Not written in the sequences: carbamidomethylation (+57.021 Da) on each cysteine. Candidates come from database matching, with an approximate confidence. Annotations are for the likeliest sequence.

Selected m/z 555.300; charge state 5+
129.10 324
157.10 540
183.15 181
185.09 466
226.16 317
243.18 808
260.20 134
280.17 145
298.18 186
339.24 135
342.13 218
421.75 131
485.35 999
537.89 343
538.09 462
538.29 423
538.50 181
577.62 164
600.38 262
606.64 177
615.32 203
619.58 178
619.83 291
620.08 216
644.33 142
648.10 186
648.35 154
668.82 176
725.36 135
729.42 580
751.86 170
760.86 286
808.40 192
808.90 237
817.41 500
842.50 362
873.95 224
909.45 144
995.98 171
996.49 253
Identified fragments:
y1-H2O 129.10
a2 157.10
b2 185.09
KP internal 226.16
y4 2+ 243.18
y2 260.20
b3-H2O 280.17
b3 298.18
PKI internal 339.24
PED internal 342.13
y7 2+ 421.75
y4 485.35
y24 5+ 537.89
y24 5+ 13C 538.09
y24 5+ 13C2 538.29
y24 5+ 13C3 538.50
b16 3+ 577.62
y5 600.38
b17 3+ 606.64
b18 3+ 644.33
y6 729.42
b15-H2O 2+ 808.40
b15-H2O 2+ 13C 808.90
b15 2+ 817.41
y7 842.50
b17 2+ 909.45
Peptide matches:
* SPLGSPDRPWAKPEDPSLLEDPKIK - very likely, 90%
Mods: none | Monoisotopic mass: 2771.4494 Da | Matched intensity: 75% | Observed mass: 2771.464 Da

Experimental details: Sample organism: Homo sapiens. The data were collected using HCD fragmentation.